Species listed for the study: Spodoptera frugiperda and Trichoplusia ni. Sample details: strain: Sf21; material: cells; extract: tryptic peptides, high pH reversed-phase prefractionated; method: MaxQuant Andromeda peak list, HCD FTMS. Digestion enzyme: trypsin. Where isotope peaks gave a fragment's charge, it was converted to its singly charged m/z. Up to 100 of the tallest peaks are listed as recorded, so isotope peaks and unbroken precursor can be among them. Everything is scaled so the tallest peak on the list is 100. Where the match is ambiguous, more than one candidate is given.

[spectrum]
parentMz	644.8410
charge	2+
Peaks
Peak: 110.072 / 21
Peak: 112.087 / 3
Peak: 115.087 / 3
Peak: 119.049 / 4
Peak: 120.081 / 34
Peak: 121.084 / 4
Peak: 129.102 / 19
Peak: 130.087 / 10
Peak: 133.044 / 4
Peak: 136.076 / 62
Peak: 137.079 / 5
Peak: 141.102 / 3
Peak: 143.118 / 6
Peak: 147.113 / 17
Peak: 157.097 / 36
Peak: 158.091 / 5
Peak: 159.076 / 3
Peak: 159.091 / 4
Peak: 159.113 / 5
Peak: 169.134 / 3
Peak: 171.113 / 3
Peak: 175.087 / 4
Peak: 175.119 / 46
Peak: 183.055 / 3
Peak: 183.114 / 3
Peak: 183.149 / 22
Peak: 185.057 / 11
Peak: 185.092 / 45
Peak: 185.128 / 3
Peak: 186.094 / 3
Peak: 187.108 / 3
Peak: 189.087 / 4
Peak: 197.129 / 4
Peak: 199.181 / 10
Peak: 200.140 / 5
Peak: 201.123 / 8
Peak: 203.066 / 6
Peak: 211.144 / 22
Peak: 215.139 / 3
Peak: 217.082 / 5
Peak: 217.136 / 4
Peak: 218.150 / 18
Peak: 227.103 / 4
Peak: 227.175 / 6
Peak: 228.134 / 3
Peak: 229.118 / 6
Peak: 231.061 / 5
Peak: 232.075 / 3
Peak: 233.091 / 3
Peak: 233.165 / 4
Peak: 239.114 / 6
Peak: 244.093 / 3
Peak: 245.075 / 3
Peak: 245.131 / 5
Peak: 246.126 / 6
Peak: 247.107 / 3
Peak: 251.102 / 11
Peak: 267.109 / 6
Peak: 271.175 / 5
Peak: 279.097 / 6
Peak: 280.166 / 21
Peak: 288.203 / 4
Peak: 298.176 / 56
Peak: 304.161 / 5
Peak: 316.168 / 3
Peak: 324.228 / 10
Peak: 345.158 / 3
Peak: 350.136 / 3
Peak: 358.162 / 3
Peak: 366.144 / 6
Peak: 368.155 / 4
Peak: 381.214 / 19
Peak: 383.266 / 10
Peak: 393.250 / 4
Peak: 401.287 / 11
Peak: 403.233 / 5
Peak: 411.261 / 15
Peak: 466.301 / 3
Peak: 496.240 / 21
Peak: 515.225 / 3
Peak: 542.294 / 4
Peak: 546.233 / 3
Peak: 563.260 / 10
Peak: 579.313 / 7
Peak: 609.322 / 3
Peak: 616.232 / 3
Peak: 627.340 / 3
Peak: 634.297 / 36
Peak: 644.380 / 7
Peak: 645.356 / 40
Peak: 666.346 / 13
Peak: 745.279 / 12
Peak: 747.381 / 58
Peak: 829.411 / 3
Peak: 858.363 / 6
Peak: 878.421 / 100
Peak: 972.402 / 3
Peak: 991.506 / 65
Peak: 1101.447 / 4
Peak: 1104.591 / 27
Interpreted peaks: 112.087 imm R-NH3, 133.044 imm C(cam), 157.097 a2, 158.091 y1-NH3, 175.119 y1, 183.149 int(PL-CO), 185.092 b2, 185.128 int(LA), 186.094 b2 13C, 199.181 int(LL-CO), 201.123 int(VE-CO), 211.144 int(PL), 217.136 int(LM-CO), 227.175 int(LL), 229.118 int(VE), 232.075 int(AC(cam)), 245.131 int(LM), 280.166 b3-H2O, 298.176 b3, 304.161 y2, 316.168 int(MLA), 324.228 int(PLL), 345.158 int(LAC(cam)), 383.266 a4, 393.250 b4-H2O, 403.233 y3, 411.261 b4, 546.233 y4-NH3, 563.260 y4, 634.297 y5, 747.381 y6, 878.421 y7, 991.506 y8, 1104.591 y9
First choice: SPLLMLAC(cam)VER (confidence 50%); else SPILMLAC(cam)VER (confidence 50%)
Neutral mass: 1287.667 Da